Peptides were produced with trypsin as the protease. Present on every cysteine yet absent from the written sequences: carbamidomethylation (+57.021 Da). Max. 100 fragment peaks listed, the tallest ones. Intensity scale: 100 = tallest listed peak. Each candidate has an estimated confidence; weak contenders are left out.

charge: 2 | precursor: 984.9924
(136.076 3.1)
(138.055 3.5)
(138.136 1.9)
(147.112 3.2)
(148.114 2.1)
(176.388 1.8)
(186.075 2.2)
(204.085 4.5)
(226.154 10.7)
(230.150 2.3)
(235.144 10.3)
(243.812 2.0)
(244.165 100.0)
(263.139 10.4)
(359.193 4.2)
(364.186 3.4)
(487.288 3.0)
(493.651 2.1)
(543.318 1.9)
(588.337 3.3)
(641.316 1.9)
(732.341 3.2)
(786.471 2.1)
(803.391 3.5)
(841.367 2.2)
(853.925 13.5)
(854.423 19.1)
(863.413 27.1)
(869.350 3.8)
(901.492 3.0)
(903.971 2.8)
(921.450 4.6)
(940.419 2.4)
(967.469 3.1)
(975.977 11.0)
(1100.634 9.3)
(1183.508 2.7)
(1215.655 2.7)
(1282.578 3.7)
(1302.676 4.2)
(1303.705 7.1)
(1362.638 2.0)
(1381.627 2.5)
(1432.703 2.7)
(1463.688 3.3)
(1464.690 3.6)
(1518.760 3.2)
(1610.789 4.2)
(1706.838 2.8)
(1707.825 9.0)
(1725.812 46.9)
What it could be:
- YVTSSESDAKDVVTKDPK (prob. 99%)
Modified residues: none; Formula: C84H137N21O33; Matched intensity: 81%; Backbone bonds with an ion: 14 of 17; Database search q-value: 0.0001; Precursor neutral mass: 1967.970 Da; Order not shown by the fragments: Y1-V2, S5-E6, A9-K10
Ions assigned: 136.076 imm(Y) | 147.112 y1 | 226.154 y2-H2O | 230.150 internal-TK | 235.144 a2 | 244.165 y2 | 263.139 b2 | 359.193 y3 | 364.186 b3 | 487.288 y4 | 588.337 y5 | 786.471 y7 | 853.925 y16++ | 854.423 y16++ 13C | 863.413 b16++ | 869.350 b8 | 901.492 y8 | 975.977 precursor-H2O++ | 1100.634 y10 | 1183.508 b11 | 1215.655 y11 | 1282.578 b12 | 1302.676 y12 | 1464.690 b14-H2O | 1518.760 y14 | 1610.789 b15 | 1706.838 y16 | 1725.812 b16